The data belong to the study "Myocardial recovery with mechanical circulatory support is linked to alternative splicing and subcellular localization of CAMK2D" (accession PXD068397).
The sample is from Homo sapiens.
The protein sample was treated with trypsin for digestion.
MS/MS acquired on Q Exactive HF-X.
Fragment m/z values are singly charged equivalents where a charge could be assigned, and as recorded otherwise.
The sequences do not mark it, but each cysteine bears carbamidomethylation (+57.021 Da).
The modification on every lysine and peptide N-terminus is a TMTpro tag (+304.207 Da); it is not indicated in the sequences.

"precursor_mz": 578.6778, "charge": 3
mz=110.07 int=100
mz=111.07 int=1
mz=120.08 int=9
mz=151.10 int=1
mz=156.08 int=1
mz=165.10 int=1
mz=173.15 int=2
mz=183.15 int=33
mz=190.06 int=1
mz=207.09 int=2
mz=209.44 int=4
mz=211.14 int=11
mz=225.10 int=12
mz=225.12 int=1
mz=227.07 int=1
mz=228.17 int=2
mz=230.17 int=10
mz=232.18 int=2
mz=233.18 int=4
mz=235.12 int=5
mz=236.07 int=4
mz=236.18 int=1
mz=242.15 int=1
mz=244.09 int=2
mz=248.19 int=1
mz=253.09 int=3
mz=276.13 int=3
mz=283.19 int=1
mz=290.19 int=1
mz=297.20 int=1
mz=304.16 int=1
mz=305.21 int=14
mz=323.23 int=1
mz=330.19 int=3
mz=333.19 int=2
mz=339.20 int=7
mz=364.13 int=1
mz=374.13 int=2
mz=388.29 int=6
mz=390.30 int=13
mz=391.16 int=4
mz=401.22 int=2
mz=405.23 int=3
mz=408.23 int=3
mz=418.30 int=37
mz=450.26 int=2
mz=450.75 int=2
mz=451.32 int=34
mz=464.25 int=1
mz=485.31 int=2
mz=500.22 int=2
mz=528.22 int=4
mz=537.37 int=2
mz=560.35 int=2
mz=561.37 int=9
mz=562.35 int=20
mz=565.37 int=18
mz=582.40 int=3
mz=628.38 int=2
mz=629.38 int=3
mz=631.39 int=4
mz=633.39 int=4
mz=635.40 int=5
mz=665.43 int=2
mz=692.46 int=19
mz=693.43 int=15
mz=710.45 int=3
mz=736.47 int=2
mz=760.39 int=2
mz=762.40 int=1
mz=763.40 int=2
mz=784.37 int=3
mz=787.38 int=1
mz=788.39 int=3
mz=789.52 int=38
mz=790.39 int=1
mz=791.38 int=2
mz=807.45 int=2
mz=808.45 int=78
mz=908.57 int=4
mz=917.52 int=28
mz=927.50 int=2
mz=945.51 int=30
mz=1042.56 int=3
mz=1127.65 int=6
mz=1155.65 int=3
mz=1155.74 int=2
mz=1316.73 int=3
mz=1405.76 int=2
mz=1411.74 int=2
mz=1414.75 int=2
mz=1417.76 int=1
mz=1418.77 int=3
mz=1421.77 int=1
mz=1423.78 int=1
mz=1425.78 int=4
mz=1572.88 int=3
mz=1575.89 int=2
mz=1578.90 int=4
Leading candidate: IFQDHPLQK
Confidence: very strong, 99%
Theoretical neutral mass: 1733.0121 Da; Precursor error: -0.3 ppm; Share of listed intensity explained: 79%; Backbone bonds with an ion: 8 of 8; Protein match: Band 3 anion transport protein (SLC4A1, P02730); Position in protein: 543-551; Residues the ladder does not order: none
Peak assignments: 110.07 Imm-H; 120.08 Imm-F; 183.15 int(PL-CO); 211.14 int(PL); 225.10 int(DH-CO); 235.12 int(HP); 242.15 int(LQ); 244.09 int(QD); 253.09 int(DH); 276.13 int(FQ); 290.19 y_2 2+; 305.21 cleaved tag; 339.20 int(PLQ); 390.30 a_1; 391.16 int(FQD); 418.30 b_1; 451.32 y_1; 464.25 b_5-H2O 2+; 528.22 int(FQDH); 537.37 a_2; 561.37 y_2-H2O; 562.35 y_2-NH3; 565.37 b_2; 665.43 a_3; 692.46 y_3; 693.43 b_3; 789.52 y_4; 808.45 b_4; 917.52 a_5; 927.50 b_5-H2O; 945.51 b_5; 1042.56 b_6; 1127.65 a_7; 1155.65 b_7; 1316.73 y_8